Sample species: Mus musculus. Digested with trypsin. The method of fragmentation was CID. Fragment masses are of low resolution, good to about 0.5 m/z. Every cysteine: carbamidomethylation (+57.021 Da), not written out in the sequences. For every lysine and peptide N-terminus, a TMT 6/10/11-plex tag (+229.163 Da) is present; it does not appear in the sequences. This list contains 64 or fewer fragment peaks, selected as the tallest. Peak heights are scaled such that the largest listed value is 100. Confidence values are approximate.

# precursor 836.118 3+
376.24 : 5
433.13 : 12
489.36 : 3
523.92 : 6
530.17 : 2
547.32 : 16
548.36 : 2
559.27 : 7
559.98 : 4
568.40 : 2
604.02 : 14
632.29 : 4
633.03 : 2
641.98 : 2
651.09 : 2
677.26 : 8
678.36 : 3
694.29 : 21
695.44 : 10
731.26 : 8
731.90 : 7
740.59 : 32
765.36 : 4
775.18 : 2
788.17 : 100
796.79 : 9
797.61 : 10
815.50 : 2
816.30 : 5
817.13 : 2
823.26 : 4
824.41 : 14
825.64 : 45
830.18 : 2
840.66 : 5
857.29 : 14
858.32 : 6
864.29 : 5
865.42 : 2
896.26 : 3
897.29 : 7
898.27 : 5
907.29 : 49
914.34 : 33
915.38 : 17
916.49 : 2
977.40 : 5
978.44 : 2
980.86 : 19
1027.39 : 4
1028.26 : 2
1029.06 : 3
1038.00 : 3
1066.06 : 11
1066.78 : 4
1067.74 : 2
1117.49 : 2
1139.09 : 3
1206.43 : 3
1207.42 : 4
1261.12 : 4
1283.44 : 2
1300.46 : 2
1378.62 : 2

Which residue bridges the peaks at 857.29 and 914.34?
The observed gap, 57.05, agrees with the residue mass of glycine (G), 57.02.

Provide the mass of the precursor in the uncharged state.
2505.332 Da, where the mass equals 3 times (m/z − 1.00728).

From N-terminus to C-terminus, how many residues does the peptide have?
Length: 20 residues.

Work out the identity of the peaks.
376.24: y1
433.13: y2
530.17: y3-NH3
547.32: y3
548.36: y3 isotope
604.02: b10(2+)
632.29: b11(2+)
694.29: y4
695.44: y4 isotope
731.26: b13-H2O(2+)
740.59: b13(2+)
788.17: b14-H2O(2+)
796.79: b14(2+)
816.30: b15-H2O(2+)
825.64: b15(2+)
857.29: y5
858.32: y5 isotope
864.29: b6
865.42: b6 isotope
897.29: y6-NH3
907.29: b16(2+)
914.34: y6
915.38: y6 isotope
977.40: b7
978.44: b7 isotope
980.86: b17(2+)
1027.39: y7
1028.26: y7 isotope
1066.06: b19(2+)
1117.49: b9-H2O
1206.43: b10
1300.46: y10
1378.62: b12

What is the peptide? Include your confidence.
YVAAMVLSAAGDTLGYFNGK - very high, 99%